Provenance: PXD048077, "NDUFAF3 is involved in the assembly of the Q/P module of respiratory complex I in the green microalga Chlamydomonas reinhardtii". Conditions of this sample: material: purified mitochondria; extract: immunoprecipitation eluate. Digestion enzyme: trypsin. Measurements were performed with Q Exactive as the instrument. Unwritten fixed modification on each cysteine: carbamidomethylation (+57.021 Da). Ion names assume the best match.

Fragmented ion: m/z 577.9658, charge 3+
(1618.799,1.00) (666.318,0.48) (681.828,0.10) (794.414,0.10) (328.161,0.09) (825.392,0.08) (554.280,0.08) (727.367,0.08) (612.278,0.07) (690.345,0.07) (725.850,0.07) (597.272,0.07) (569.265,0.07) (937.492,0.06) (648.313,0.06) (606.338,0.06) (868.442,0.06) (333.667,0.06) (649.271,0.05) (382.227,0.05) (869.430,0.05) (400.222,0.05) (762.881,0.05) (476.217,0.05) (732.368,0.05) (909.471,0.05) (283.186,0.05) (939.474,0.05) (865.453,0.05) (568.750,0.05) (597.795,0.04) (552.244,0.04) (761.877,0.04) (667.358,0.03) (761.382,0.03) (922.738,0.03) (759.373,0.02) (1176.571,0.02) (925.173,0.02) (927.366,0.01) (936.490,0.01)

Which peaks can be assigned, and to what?
333.667 y6(2+); 400.222 EAAK internal; 552.244 y5-NH3; 569.265 y5; 648.313 y6-H2O; 666.318 y6; 667.358 b6; 681.828 y12-NH3(2+); 690.345 y12(2+); 725.850 y13(2+); 761.382 y14(2+); 761.877 y14(2+) 13C; 794.414 y7; 865.453 y8; 936.490 y9; 1176.571 y11-NH3; 1618.799 y15

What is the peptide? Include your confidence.
LPAAWQEAAKPGSSYR (0.99)

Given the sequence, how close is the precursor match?
The theoretical value, m/z 577.9653, yields a relative error of +0.9 ppm.

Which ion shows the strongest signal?
The signal at m/z 1618.799 is annotated y15: the last 15 residues (PAAWQEAAKPGSSYR), charge 1+.

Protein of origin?
EF-hand domain-containing protein (CHLRE_03g184250v5, A8IRG0), residues 44 to 59.